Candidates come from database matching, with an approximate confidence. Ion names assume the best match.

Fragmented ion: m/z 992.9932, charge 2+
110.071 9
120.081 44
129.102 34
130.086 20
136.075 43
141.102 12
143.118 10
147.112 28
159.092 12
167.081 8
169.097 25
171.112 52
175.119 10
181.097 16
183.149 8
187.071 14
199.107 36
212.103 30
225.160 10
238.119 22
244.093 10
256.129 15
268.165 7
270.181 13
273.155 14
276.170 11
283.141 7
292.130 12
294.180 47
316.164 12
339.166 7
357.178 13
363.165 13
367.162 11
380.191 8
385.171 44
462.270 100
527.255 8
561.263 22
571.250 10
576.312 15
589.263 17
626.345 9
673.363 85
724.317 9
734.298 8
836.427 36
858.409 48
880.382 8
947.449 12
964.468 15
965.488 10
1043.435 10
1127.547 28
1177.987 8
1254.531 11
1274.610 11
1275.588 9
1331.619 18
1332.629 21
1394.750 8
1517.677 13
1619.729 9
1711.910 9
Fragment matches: 147.11 [y1 +K], 294.18 [y2 +F], 462.27 [y4 +PA], 576.31 [y5 +N], 673.36 [y6 +P], 836.43 [y7 +Y], 1127.55 [y9 +YQ], 1274.61 [y10 +F], 858.41 [y15++], 171.11 [b2 +LG], 270.18 [b3 +V], 129.10 [y1-H2O], 130.09 [y1-NH3], 276.17 [y2-H2O], 947.45 [y8-NH3], 143.12 [a2], 141.10 [int(PA-CO)], 169.10 [int(PA)], 181.10 [int(PT-H2O)], 187.07 [int(GE)], 199.11 [int(PT)], 212.10 [int(PN)], 238.12 [int(PTG-H2O)], 244.09 [int(GEG)], 256.13 [int(PTG)], 283.14 [int(NPA)], 292.13 [int(YQ)], 316.16 [int(PAF)], 380.19 [int(PNPA)], 385.17 [int(PTGE)], 589.26 [int(PTGEGF)], 120.08 [imm(F)], 136.08 [imm(Y)]
First choice: LGVPTGEGFYQYPNPAFK (99%)
PTMs: none | Molecular formula: C95H133N21O26 | Theoretical neutral mass: 1983.9731 Da | Share of listed intensity explained: 73% | Backbone bonds with an ion: 10 of 17 | Observed mass: 1983.972 Da | Residues the ladder does not order: L1-G2, P4-G8, Y10-Q11, P15-A16

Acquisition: Digested with trypsin. The mass spectrometer used was Q Exactive, with HCD as the fragmentation method.